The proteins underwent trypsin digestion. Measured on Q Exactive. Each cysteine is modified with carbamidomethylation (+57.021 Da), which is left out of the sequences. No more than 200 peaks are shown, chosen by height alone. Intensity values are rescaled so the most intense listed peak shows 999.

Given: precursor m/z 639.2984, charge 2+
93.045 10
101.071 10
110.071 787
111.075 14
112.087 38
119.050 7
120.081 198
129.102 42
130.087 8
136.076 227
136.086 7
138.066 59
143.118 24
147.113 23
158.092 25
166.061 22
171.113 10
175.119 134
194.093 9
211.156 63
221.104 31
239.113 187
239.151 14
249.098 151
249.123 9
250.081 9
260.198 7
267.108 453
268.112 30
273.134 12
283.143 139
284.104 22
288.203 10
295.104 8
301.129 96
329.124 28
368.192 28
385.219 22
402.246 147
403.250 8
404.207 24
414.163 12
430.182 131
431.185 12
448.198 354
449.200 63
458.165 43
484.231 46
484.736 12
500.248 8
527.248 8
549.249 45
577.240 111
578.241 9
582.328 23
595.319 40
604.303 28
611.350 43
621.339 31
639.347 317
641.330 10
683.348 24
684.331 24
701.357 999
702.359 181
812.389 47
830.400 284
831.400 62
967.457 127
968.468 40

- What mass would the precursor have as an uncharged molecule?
  The calculation (m/z − 1.00728) × 2 returns 1276.582 Da.

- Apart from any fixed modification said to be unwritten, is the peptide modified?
  Nope.

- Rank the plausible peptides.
  FYHEPSDNLR 0.99

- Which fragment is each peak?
  110.071 immonium H | 111.075 immonium H 13C | 112.087 immonium R-NH3 | 120.081 immonium F | 136.076 immonium Y | 158.092 y1-NH3 | 175.119 y1 | 239.113 internal HE-CO | 249.098 internal HE-H2O | 267.108 internal HE | 268.112 internal HE 13C | 273.134 internal YH-CO | 283.143 a2 | 288.203 y2 | 301.129 internal YH | 385.219 y3-NH3 | 402.246 y3 | 403.250 y3 13C | 414.163 internal PSDN | 448.198 b3 | 449.200 b3 13C | 484.231 y8^2 | 484.736 y8^2 13C | 500.248 y4-NH3 | 527.248 internal PSDNL | 549.249 a4 | 577.240 b4 | 578.241 b4 13C | 604.303 y5 | 683.348 y6-H2O | 684.331 y6-NH3 | 701.357 y6 | 702.359 y6 13C | 812.389 y7-H2O | 830.400 y7 | 831.400 y7 13C | 967.457 y8 | 968.468 y8 13C

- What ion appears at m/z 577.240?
  The ion b4 accounts for m/z 577.240: the first 4 residues (FYHE), charge 1+.

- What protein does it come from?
  UDP-N-acetylmuramoyl-L-alanyl-D-glutamate--2,6-diaminopimelate ligase (murE, Q8X9Z2), residues 101 to 110.

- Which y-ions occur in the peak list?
  y1, y2, y3, y5, y6, y7 and y8.

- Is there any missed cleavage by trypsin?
  None were missed.